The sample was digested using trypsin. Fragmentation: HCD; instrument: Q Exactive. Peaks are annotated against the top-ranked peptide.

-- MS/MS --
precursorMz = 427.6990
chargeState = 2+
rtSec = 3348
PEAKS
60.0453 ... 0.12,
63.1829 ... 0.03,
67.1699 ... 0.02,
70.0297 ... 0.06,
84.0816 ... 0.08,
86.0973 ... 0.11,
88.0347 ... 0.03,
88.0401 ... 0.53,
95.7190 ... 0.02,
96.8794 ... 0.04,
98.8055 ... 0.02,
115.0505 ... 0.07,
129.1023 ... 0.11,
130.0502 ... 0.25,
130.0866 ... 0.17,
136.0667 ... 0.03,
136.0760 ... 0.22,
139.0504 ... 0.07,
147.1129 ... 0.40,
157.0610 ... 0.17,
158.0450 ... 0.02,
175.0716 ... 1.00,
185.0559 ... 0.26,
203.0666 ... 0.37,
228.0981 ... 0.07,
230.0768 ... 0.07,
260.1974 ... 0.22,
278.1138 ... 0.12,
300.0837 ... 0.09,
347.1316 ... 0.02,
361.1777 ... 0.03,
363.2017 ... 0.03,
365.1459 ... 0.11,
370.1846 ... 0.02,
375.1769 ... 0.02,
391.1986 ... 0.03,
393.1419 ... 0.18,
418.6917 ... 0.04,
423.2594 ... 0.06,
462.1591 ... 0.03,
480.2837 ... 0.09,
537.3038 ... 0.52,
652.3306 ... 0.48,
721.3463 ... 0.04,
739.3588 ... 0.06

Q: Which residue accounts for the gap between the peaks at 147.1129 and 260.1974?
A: The match is leucine or isoleucine (L/I): gap 113.0845, residue mass 113.0841.

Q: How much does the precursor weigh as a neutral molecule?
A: Applying (m/z − 1.00728) × 2 yields 853.383 Da.

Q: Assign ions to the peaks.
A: 147.1129 [y1 +K]; 260.1974 [y2 +I]; 423.2594 [y3 +Y]; 480.2837 [y4 +G]; 537.3038 [y5 +G]; 652.3306 [y6 +D]; 739.3588 [y7 +S]; 370.1846 [y7++]; 203.0666 [b2 +DS]; 129.1023 [y1-H2O]; 130.0866 [y1-NH3]; 721.3463 [y7-H2O]; 361.1777 [y7-H2O++]; 185.0559 [b2-H2O]; 300.0837 [b3-H2O]; 88.0401 [a1]; 175.0716 [a2]; 418.6917 [prec-H2O++]; 115.0505 [internal GG]; 230.0768 [internal DGG]; 278.1138 [internal GGY]; 391.1986 [internal GGYI]; 393.1419 [internal DGGY]; 60.0453 [imm S]; 84.0816 [imm K-NH3]; 86.0973 [imm L/I]; 136.0760 [imm Y]

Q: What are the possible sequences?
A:
1) DSDGGYIK 99%

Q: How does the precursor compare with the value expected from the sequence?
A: m/z (calc) = 427.6982; error = +2.0 ppm.